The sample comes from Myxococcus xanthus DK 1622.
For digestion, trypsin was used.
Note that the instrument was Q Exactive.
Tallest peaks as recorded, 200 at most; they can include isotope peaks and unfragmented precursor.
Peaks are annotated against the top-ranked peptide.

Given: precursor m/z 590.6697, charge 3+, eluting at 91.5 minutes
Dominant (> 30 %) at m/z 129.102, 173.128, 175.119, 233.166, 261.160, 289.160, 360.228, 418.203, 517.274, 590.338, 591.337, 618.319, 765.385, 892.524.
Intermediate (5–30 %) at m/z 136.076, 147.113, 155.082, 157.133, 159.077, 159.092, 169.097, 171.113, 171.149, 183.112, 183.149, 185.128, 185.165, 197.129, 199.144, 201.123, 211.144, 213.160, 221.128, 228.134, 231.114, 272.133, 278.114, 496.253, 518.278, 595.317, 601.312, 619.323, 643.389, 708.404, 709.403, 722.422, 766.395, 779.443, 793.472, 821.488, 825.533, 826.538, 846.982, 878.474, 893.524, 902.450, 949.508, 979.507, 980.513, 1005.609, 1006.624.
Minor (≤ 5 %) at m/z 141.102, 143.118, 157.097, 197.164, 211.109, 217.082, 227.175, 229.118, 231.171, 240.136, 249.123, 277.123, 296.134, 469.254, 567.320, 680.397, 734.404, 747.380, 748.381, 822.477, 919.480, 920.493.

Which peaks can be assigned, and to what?
175.119 is y1 +R | 289.160 is y2 +N | 418.203 is y3 +E | 517.274 is y4 +V | 618.319 is y5 +T | 765.385 is y6 +F | 878.474 is y7 +L | 949.508 is y8 +A | 201.123 is b2 +VT | 496.253 is b5 +SAH | 595.317 is b6 +V | 708.404 is b7 +L | 821.488 is b8 +L | 892.524 is b9 +A | 1005.609 is b10 +L | 272.133 is y2-NH3 | 747.380 is y6-H2O | 183.112 is b2-H2O | 173.128 is a2 | 157.133 is internal-LA-CO | 159.077 is internal-SA | 185.128 is internal-LA | 185.165 is internal-VL-CO | 211.109 is internal-VE-H2O | 213.160 is internal-VL | 221.128 is internal-FT-CO | 227.175 is internal-LL | 229.118 is internal-VE | 231.114 is internal-FT-H2O | 233.166 is internal-LF-CO | 249.123 is internal-FT | 261.160 is internal-LF | 296.134 is internal-SAH | 518.278 is y4 13C | 619.323 is y5 13C | 709.403 is b7 13C | 766.395 is y6 13C | 893.524 is b9 13C

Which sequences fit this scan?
{"VTSAHVLLALFTVENR": "99%"}

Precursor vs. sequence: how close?
The calculated value is m/z 590.6685, and the resulting error is +2.1 ppm.

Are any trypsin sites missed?
Count: 0.

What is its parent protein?
ClpA/B family protein (MXAN_4178, Q1D4S0), residues 25 to 40.